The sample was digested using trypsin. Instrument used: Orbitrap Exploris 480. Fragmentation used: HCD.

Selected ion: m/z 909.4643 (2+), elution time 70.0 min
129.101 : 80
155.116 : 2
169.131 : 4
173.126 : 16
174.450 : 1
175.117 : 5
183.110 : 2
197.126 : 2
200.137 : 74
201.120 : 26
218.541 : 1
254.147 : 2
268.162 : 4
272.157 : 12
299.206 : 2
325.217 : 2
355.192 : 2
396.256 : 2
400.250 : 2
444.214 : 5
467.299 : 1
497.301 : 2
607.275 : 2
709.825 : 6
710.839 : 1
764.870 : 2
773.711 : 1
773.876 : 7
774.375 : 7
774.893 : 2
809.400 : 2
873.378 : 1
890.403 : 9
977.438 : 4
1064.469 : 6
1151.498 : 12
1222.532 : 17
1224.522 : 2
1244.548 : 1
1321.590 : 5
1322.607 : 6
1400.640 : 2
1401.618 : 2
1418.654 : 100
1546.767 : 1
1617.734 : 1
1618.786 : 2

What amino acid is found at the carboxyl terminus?
That is arginine (R).

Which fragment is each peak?
175.117: y1 +R; 444.214: y4 +GPD; 607.275: y5 +Y; 890.403: y7 +PW; 977.438: y8 +S; 1064.469: y9 +S; 1151.498: y10 +S; 1222.532: y11 +A; 1321.590: y12 +V; 1418.654: y13 +P; 709.825: y13++; 773.876: y14++ +K; 809.400: y15++ +A; 201.120: b2 +TV; 272.157: b3 +A; 400.250: b4 +K; 497.301: b5 +P; 873.378: y7-NH3; 1400.640: y13-H2O; 1401.618: y13-NH3; 764.870: y14-H2O++; 183.110: b2-H2O; 254.147: b3-H2O; 173.126: a2; 169.131: int PV-CO; 197.126: int PV; 200.137: int AK; 268.162: int PVA; 299.206: int VAK; 325.217: int KPV; 355.192: int PVAS; 396.256: int VAKP; 774.375: y14++ M+1

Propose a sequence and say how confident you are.
TVAKPVASSSPWYGPDR 0.99